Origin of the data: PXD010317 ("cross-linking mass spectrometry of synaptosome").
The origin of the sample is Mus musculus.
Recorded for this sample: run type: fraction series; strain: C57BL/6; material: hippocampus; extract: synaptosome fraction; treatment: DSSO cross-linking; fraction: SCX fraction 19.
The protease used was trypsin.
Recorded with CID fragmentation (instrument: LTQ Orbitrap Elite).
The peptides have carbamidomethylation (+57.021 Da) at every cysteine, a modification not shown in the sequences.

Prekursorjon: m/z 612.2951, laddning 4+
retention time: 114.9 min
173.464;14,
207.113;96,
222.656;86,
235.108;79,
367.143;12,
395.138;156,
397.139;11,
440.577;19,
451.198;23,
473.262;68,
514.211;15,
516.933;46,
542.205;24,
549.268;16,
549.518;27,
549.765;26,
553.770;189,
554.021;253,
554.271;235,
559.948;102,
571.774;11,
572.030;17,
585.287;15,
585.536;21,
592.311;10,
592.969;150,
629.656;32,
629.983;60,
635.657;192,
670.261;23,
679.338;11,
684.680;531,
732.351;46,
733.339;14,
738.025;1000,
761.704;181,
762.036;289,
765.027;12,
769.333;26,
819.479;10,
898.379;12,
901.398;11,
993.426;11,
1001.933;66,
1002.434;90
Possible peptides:
1. YACFQVENDQERFLSDLRR: 0.99
PTMs: only the fixed ones
Mass error: +0.7 ppm
Intensity explained: 90%
Protein: SEC24 homolog C, COPII coat complex component (Sec24c, G3X972)
Position in protein: 725-743
Organism: Mus musculus
Precursor neutral mass: 2445.151 Da
Order taken from the database: N8-D9, Q10-D16, L17-R19
Labelled peaks:
207.113  a2
222.656  y3++
235.108  b2
367.143  a3
395.138  b3
440.577  y10+++
514.211  a4
516.933  y12+++
542.205  b4
553.770  y17++++
554.021  y17++++ iso1
554.271  y17++++ iso2
559.948  y13+++
592.969  y14+++
635.657  y15+++
670.261  b5
684.680  y16+++
738.025  y17+++
761.704  y18+++
762.036  y18+++ iso1
769.333  b6
898.379  b7
993.426  b16-NH3++
1001.933  b16++
1002.434  b16++ iso1